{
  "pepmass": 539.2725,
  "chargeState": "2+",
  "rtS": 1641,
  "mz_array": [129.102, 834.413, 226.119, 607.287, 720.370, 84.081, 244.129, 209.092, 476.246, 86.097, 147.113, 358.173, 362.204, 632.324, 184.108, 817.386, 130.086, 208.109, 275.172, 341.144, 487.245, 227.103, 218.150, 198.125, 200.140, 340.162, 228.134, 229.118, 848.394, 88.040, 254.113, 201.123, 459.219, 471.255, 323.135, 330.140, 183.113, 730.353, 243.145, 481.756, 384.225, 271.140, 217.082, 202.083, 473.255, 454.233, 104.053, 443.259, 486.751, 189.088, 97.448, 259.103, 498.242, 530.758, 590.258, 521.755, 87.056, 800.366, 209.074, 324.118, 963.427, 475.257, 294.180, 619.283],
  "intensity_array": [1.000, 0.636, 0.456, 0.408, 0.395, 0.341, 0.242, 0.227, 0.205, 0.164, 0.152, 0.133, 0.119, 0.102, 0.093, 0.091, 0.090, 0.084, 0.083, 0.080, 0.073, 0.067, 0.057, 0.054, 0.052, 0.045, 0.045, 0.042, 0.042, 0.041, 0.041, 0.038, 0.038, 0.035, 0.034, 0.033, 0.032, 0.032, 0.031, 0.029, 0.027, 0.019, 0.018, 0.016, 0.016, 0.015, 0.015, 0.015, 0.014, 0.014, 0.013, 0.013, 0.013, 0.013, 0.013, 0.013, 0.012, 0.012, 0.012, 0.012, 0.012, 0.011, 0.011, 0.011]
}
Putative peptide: DKNLMNSGAK (99%)
Mods: none | Chemical formula: C43H76N14O16S | Calculated monoisotopic mass: 1076.5284 Da | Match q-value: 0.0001 | Protein: Unconventional myosin-Va (Myo5a, Q99104) | Protein positions: 1730-1739 | Species: Mus musculus | Observed mass: 1076.530 Da
Assignments:
- 147.113: y1
- 218.150: y2
- 275.172: y3
- 362.204: y4
- 476.246: y5
- 607.287: y6
- 720.370: y7
- 834.413: y8
- 481.756: y9++
- 244.129: b2
- 358.173: b3
- 471.255: b4
- 129.102: y1-H2O
- 130.086: y1-NH3
- 200.140: y2-H2O
- 201.123: y2-NH3
- 459.219: y5-NH3
- 590.258: y6-NH3
- 817.386: y8-NH3
- 226.119: b2-H2O
- 227.103: b2-NH3
- 340.162: b3-H2O
- 341.144: b3-NH3
- 454.233: b4-NH3
- 88.040: a1
- 443.259: a4
- 530.758: parent-NH3++
- 202.083: NS internal
- 228.134: NL internal
- 243.145: KN internal
- 259.103: NSG internal
- 330.140: NSGA internal
- 84.081: imm. K-NH3
- 86.097: imm. L/I
- 87.056: imm. N
- 104.053: imm. M

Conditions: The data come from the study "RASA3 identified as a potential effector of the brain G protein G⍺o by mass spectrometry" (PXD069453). Species: Mus musculus. Conditions of this sample: material: whole brain lysate immunoprecipitate; treatment: control IgG IP; extract: gel plug in-gel tryptic digest. Digestion enzyme: trypsin. Instrument = Q Exactive Plus.